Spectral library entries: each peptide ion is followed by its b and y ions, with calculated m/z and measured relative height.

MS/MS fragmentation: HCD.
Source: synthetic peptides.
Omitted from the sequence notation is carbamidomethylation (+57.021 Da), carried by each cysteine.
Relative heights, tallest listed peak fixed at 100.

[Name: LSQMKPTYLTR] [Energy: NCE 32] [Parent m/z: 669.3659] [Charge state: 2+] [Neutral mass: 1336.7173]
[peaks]
peak 175.119 I=5.0 [y1]
peak 201.123 I=3.0 [b2]
peak 329.182 I=16.0 [b3]
peak 389.251 I=2.0 [y3]
peak 439.758 I=4.0 [y7 2+]
peak 460.222 I=4.0 [b4]
peak 475.244 I=1.0 [b8 2+]
peak 505.279 I=2.0 [y8 2+]
peak 552.314 I=2.0 [y4]
peak 569.308 I=4.0 [y9 2+]
peak 612.824 I=23.0 [y10 2+]
peak 653.362 I=3.0 [y5]
peak 750.414 I=100.0 [y6]
peak 878.509 I=23.0 [y7]
peak 1009.550 I=19.0 [y8]
peak 1137.609 I=4.0 [y9]
peak 1224.641 I=1.0 [y10]

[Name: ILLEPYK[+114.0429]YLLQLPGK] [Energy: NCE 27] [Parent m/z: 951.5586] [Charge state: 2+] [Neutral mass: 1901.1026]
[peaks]
peak 227.175 I=39.0 [b2]
peak 301.187 I=76.0 [y3]
peak 340.259 I=20.0 [b3]
peak 414.271 I=18.0 [y4]
peak 469.302 I=16.0 [b4]
peak 542.330 I=7.0 [y5]
peak 655.414 I=9.0 [y6]
peak 717.411 I=100.0 [y11 2+]
peak 768.498 I=5.0 [y7]
peak 781.932 I=20.0 [y12 2+]
peak 838.475 I=19.0 [y13 2+]
peak 895.017 I=13.0 [y14 2+]
peak 931.561 I=16.0 [y8]
peak 1134.619 I=13.0 [b8]
peak 1173.699 I=8.0 [y9]
peak 1433.815 I=73.0 [y11]
peak 1562.858 I=10.0 [y12]
peak 1601.930 I=11.0 [b12]

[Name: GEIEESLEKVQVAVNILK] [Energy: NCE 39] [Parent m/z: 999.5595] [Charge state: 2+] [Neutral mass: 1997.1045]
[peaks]
peak 147.113 I=76.0 [y1]
peak 187.071 I=100.0 [b2]
peak 260.197 I=80.0 [y2]
peak 300.155 I=61.0 [b3]
peak 373.281 I=20.0 [y3]
peak 429.198 I=31.0 [b4]
peak 487.324 I=44.0 [y4]
peak 558.241 I=19.0 [b5]
peak 586.392 I=28.0 [y5]
peak 645.273 I=13.0 [b6]
peak 657.429 I=31.0 [y6]
peak 671.348 I=7.0 [b12 2+]
peak 756.498 I=7.0 [y7]
peak 758.357 I=15.0 [b7]
peak 884.556 I=13.0 [y8]
peak 887.399 I=19.0 [b8]
peak 983.625 I=18.0 [y9]
peak 1015.494 I=8.0 [b9]
peak 1111.720 I=11.0 [y10]
peak 1114.563 I=53.0 [b10]
peak 1240.762 I=10.0 [y11]
peak 1242.621 I=21.0 [b11]
peak 1341.690 I=16.0 [b12]
peak 1412.727 I=10.0 [b13]

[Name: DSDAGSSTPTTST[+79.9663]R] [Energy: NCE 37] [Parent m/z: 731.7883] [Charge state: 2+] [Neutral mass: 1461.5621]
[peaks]
peak 175.119 I=42.0 [y1]
peak 203.066 I=41.0 [b2]
peak 318.093 I=100.0 [b3]
peak 389.130 I=18.0 [b4]
peak 446.152 I=17.0 [b5]
peak 533.184 I=8.0 [b6]
peak 544.213 I=7.0 [y4]
peak 742.313 I=72.0 [y6]
peak 843.361 I=15.0 [y7]
peak 930.393 I=33.0 [y8]
peak 1017.425 I=18.0 [y9]
peak 1074.446 I=28.0 [y10]